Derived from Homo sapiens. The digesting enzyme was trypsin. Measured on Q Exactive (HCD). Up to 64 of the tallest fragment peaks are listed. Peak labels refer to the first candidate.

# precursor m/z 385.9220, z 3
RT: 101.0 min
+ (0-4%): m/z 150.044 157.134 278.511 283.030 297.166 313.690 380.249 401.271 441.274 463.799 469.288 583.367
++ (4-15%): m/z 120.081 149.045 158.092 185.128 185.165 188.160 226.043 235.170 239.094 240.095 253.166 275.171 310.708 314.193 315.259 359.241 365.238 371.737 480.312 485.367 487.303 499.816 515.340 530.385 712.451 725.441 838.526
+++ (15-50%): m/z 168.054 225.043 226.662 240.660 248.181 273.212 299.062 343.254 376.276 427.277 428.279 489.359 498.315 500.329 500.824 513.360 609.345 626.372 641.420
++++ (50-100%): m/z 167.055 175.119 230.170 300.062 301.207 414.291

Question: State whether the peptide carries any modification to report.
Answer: Yes. Modification(s): a TMT 6/10/11-plex tag on the N-terminus.

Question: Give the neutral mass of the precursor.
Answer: Result 1154.744 Da; calc: (m/z − 1.00728) × 3.

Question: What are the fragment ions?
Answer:
mz,ion
157.134,internal AL-CO
158.092,y1-NH3
175.119,y1
185.128,internal AL
230.170,cleaved tag
273.212,a1
301.207,b1
313.690,y5-NH3++
314.193,y2-NH3
371.737,y6++
380.249,precursor-NH3+++
414.291,b2
427.277,y3-NH3
428.279,y7++
469.288,internal QALR
485.367,a3
498.315,y4-NH3
513.360,b3
515.340,y4
626.372,y5-NH3
641.420,b4
712.451,b5
725.441,y6-NH3
838.526,y7-NH3

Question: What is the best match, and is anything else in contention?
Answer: (+229.16)-ALVQALRR, probability 99%

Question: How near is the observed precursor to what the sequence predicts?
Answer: Since the calculated m/z is 385.9223, the error works out to -0.8 ppm.

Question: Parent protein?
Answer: Calcium-independent phospholipase A2-gamma (PNPLA8, Q9NP80), residues 365 to 372.

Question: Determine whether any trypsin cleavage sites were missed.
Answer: 1 found, after R7.

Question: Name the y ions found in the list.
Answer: y1, y4, y6 and y7.